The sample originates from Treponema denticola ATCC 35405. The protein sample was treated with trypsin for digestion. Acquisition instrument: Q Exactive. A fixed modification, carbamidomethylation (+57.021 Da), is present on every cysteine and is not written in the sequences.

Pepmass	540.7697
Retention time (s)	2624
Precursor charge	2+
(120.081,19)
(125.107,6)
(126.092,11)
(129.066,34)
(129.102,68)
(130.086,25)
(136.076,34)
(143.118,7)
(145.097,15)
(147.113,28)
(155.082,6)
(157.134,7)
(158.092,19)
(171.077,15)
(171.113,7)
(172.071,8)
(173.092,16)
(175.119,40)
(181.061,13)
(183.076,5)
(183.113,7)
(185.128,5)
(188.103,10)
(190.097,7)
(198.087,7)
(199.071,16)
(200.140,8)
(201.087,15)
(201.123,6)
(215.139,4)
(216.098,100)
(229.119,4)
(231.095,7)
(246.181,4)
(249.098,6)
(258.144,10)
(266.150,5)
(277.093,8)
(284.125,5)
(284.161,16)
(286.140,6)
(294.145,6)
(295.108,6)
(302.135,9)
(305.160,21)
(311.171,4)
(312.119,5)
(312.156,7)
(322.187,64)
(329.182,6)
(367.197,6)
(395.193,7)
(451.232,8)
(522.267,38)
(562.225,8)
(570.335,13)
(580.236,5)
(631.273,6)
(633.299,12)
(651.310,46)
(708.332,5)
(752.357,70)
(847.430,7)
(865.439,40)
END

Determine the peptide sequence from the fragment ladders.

The 2+ precursor at m/z 540.7697 corresponds to a neutral mass of 1079.525 Da.

We read the y series from the C-terminus, starting from water plus a proton (19.018):
y1 175.119: +156.101 = R
y2 322.187: +147.068 = F
y3 451.232: +129.045 = E
y4 522.267: +71.035 = A
y5 651.310: +129.043 = E
y6 752.357: +101.047 = T
y7 865.439: +113.082 = L/I
Interval from the last y ion to the full peptide (MH+): 215.09 = perhaps N + T, or Q + S (order unknown)

The b ions, taken from the N-terminus, build up from a proton (1.007):
b2 216.098: +215.091 = perhaps N + T, or Q + S (order unknown)
b3 329.182: +113.084 = L/I

These steps get as far as <215.091>LTEAEFR, leaving the gaps open. L is written for L/I.

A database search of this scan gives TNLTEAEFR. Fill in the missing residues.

Gap 215.091 -> TN (215.091)
Peptide mass: 1079.525 Da (calculated).

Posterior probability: 99%
Fragment assignments:
  120.081 imm. F
  158.092 y1-NH3
  173.092 int(EA-CO)
  175.119 y1
  183.076 int(EA-H2O)
  188.103 a2
  198.087 b2-H2O
  199.071 b2-NH3
  201.087 int(EA)
  215.139 int(LT)
  216.098 b2
  284.125 int(TEA-H2O)
  302.135 int(TEA)
  305.160 y2-NH3
  311.171 b3-H2O
  312.156 b3-NH3
  322.187 y2
  329.182 b3
  451.232 y3
  522.267 y4
  633.299 y5-H2O
  651.310 y5
  752.357 y6
  847.430 y7-H2O
  865.439 y7